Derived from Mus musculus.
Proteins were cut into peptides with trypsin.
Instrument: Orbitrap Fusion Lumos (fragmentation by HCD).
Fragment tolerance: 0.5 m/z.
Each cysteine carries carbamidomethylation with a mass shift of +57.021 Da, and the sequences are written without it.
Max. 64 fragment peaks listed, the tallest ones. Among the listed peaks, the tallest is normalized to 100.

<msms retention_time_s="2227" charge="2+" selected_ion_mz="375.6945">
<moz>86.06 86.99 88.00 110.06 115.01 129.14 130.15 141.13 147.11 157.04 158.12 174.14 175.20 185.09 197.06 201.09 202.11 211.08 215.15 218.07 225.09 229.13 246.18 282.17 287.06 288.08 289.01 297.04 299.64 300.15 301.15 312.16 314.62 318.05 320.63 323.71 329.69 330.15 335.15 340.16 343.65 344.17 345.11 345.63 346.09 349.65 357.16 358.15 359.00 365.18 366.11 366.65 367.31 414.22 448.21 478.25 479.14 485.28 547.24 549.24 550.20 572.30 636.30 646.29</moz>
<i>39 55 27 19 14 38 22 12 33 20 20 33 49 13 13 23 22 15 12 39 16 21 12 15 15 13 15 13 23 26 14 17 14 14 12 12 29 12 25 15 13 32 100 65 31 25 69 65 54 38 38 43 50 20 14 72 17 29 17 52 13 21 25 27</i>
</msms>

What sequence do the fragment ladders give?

With a charge of 2+, the precursor at m/z 375.6945 amounts to 749.374 Da as a neutral molecule.

The y series is read from the C-terminus and starts from water plus a proton (19.018):
y1 147.11: +128.09 = K/Q
y2 218.07: +70.96 = A
y3 365.18: +147.11 = perhaps F, or M(+15.99)
y4 478.25: +113.07 = L/I
y5 549.24: +70.99 = A
y6 636.30: +87.06 = S
Last y ion to MH+: 114.08 = N

What the steps support is NSAL[147.11 Da]A(K/Q); they leave the rest open. Each L may be isoleucine.

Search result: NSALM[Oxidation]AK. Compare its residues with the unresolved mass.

The gap of 147.11 is M[Oxidation], calculated 147.035.
Whole peptide: calculated 749.374 Da, measured 749.374.

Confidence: firm, 99%
Assigned peaks: 478.25 is y4+, 86.99 is a1+, 549.24 is y5+, 366.65 is precursor-H2O++, 86.06 is L/I immonium, 218.07 is y2+, 129.14 is y1-H2O+, 365.18 is y3+, 174.14 is a2+, 147.11 is y1+, 636.30 is y6+, 201.09 is y2-NH3+, 202.11 is b2+, 479.14 is y4+ iso1, 550.20 is y5+ iso1, 185.09 is b2-NH3+